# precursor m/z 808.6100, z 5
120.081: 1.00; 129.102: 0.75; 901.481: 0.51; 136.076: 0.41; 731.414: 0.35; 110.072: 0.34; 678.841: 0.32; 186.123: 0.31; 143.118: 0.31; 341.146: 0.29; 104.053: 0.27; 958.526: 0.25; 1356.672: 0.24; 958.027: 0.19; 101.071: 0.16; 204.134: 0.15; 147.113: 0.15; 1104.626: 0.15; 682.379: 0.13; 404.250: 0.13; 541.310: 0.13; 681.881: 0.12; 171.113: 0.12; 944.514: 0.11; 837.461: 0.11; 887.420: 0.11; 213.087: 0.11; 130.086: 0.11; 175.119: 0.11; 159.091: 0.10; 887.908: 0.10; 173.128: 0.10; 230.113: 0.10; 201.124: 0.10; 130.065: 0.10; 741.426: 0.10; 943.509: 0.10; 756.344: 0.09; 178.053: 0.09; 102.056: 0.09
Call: ATGKPPQYIAVHVVPDQLM(ox)AFGGSSEPC(cam)ALC(cam)SLHSIGK
Confidence: fairly confident
Modified residues: oxidation on M19, carbamidomethylation on C28 and carbamidomethylation on C31 | Chemical formula: C177H280N48O54S3 | Calculated monoisotopic mass: 4037.9802 Da | Share of listed intensity explained: 81% | Source protein: Macrophage migration inhibitory factor (MIF, P14174) | Residues: 30-67 | Stretches of unproven order: A1-G3, K4-V13, P15-D16, M19-C31, S32-L33, S35-I36
Ion assignments:
ion	m/z
y1	147.113
y2	204.134
y4	404.250
y5	541.310
y7	741.426
b3	230.113
b13²⁺	681.881
b14²⁺	731.414
b16²⁺	837.461
b17²⁺	901.481
b18²⁺	958.027
y1-H2O	129.102
y1-NH3	130.086
y2-H2O	186.123
AV-CO internal	143.118
AV internal	171.113
SL-CO internal	173.128
SL internal	201.124
PD internal	213.087
PDQ internal	341.146
immonium Q	101.071
immonium E	102.056
immonium M	104.053
immonium H	110.072
immonium F	120.081
immonium Y	136.076
b13²⁺ iso1	682.379
b18²⁺ iso1	958.526

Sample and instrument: The biological source of the sample is Homo sapiens. Sample conditions: material: peripheral blood mononuclear cells; treatment: inflammatory stimulation; extract: cytoplasmic protein fraction; method: Q Exactive, shotgun LC-MS/MS. Peptide fragmentation: HCD.